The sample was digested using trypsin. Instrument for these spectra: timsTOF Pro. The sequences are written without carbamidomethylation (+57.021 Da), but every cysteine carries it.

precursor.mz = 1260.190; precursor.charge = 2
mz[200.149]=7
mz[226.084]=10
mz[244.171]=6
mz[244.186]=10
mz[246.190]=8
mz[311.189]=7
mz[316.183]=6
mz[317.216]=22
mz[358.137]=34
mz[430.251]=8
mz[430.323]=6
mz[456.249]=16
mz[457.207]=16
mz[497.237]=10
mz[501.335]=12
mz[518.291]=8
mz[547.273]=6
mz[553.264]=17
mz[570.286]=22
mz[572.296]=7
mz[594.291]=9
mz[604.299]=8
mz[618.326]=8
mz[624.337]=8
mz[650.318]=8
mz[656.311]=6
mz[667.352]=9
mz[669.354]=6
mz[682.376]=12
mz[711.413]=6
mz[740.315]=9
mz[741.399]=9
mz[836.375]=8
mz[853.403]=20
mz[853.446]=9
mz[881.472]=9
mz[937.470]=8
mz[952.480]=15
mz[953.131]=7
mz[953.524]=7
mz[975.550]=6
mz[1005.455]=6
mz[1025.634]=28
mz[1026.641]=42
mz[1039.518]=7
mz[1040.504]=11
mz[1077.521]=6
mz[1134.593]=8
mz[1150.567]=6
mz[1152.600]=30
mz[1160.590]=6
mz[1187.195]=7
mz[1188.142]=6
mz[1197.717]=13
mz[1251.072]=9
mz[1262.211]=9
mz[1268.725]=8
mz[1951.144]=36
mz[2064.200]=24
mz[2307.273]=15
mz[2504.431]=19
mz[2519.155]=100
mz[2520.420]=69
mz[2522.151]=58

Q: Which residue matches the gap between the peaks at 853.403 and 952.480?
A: Gap 99.077: valine (V), residue mass 99.068.

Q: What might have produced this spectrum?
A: IVNENPGEVSLVATAPLTNVALAVK (very likely)

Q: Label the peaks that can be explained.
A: y3 317.216, int NEN 358.137, b4 456.249, int VNEN 457.207, y5 501.335, b5-NH3 553.264, b5 570.286, b6-NH3 650.318, b6 667.352, b8-NH3 836.375, b8 853.403, b9 952.480, y20^2 975.550, y10 1025.634, b10 1039.518, b11-H2O 1134.593, b11 1152.600, y12 1197.717, y21 2064.200, y23 2307.273

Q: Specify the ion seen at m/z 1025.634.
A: Peak at m/z 1025.634, assigned y10: the last 10 residues (PLTNVALAVK), charge 1+.

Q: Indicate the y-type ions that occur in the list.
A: y3, y5, y10, y12, y20, y21 and y23.

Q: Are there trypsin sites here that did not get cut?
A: The peptide contains none.